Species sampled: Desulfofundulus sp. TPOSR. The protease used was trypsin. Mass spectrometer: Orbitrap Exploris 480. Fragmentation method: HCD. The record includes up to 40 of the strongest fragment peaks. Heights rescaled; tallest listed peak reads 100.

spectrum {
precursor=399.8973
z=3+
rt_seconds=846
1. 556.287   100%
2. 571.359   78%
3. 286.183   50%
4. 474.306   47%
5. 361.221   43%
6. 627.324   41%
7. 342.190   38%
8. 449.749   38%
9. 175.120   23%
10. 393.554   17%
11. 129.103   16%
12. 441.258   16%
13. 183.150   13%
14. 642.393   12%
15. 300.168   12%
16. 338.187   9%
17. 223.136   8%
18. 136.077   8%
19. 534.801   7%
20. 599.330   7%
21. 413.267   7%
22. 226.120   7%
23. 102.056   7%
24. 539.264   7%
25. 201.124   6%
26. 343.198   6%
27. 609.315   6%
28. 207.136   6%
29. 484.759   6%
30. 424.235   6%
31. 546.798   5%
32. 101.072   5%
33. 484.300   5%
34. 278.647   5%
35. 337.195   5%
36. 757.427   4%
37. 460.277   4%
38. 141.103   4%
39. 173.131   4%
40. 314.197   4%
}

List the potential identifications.
1. RGQVDAPLSVR (prob. 0.99)

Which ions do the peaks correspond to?
- 101.072: imm(Q)
- 173.131: internal-LS-28
- 175.120: y1
- 201.124: internal-LS
- 278.647: b5^2+
- 286.183: y5^2+
- 314.197: a3
- 342.190: b3
- 361.221: y3
- 413.267: a4
- 424.235: b4-17
- 441.258: b4
- 474.306: y4
- 539.264: b5-17
- 556.287: b5
- 571.359: y5
- 599.330: a6
- 609.315: b6-18
- 627.324: b6
- 642.393: y6
- 757.427: y7

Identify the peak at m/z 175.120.
mz=175.120; ion=y1; description=the last residue (R), charge 1+

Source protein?
NADPH-dependent glutamate synthase beta chain (SAMN02745219_00284, A0A1M6B2G6, Desulfofundulus thermosubterraneus), residues 61 to 71.